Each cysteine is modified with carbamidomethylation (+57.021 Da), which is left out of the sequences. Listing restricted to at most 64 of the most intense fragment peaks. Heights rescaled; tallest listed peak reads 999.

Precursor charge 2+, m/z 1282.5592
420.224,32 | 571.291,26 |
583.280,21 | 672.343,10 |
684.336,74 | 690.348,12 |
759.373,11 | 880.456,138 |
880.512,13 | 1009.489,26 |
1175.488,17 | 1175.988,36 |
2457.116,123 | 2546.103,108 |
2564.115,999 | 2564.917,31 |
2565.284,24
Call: TSCTLTCEVDTTDAEPVTYSWK - 0.60
Peak labels:
420.224,32 [y3] | 571.291,26 [unassigned] |
583.280,21 [y4] | 672.343,10 [unassigned] |
684.336,74 [y5] | 690.348,12 [unassigned] |
759.373,11 [unassigned] | 880.456,138 [y7] |
880.512,13 [unassigned] | 1009.489,26 [y8] |
1175.488,17 [unassigned] | 1175.988,36 [unassigned] |
2457.116,123 [unassigned] | 2546.103,108 [unassigned] |
2564.115,999 [parent] | 2564.917,31 [unassigned] |
2565.284,24 [unassigned]

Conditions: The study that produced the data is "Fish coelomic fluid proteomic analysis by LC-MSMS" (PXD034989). Whole fluids stacked on NuPAGE gel and in-gel trypsin digested; HPLC fractions digested in solution. nanoLC on Aurora C18 column with 120 min (fluids) or 40 min (fractions) gradient, timsTOF Pro PASEF DDA. The peptides come from proteins digested with trypsin. Spectra from timsTOF Pro.